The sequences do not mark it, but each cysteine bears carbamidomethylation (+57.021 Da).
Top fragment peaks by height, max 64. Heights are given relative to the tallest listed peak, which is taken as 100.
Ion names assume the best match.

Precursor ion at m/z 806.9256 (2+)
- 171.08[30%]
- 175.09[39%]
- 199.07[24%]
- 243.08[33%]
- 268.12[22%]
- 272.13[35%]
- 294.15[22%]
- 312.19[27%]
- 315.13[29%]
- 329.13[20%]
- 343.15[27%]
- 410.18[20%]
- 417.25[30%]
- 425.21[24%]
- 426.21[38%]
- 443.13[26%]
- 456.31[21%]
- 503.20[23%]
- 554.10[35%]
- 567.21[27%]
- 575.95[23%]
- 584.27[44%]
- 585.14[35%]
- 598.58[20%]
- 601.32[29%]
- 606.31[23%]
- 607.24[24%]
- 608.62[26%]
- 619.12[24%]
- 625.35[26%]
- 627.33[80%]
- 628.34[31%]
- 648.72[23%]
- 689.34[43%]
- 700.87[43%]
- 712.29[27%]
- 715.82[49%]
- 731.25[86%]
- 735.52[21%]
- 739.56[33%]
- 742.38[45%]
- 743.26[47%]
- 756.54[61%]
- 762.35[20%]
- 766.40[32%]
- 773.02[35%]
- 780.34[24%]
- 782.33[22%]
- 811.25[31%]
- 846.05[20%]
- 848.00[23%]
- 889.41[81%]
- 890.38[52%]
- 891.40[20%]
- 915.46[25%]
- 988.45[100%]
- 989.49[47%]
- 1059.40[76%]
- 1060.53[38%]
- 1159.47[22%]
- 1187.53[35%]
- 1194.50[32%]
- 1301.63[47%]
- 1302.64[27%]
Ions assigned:
171.08 → a2
175.09 → y1
199.07 → b2
294.15 → b3-H2O or y2-H2O
312.19 → y2 or b3
425.21 → y3
426.21 → b4
607.24 → b6-H2O
625.35 → b6
627.33 → y5
628.34 → y5 isotope
742.38 → y6
756.54 → y13(2+)
889.41 → y7
890.38 → y7 isotope
988.45 → y8
989.49 → y8 isotope
1059.40 → y9
1060.53 → y9 isotope
1187.53 → y10
1301.63 → y11
1302.64 → y11 isotope
Sequence: TPINQAVFDTTIHR
ID confidence: 0.99
PTMs: none
Monoisotopic mass: 1611.8369 Da
Error: -0.2 ppm
Explained intensity: 44%
Backbone bonds with an ion: 11 of 13
Protein: 4-hydroxy-3-methylbut-2-en-1-yl diphosphate synthase (ferredoxin) (ispG, Q10W70)
Protein positions: 10-23
Order taken from the database: I12-H13

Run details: Biological source: Trichodesmium erythraeum IMS101. The sample: strain: IMS101. The proteins had been digested by trypsin. The mass spectrometer was Orbitrap Fusion. Fragment tolerance: 0.5 m/z.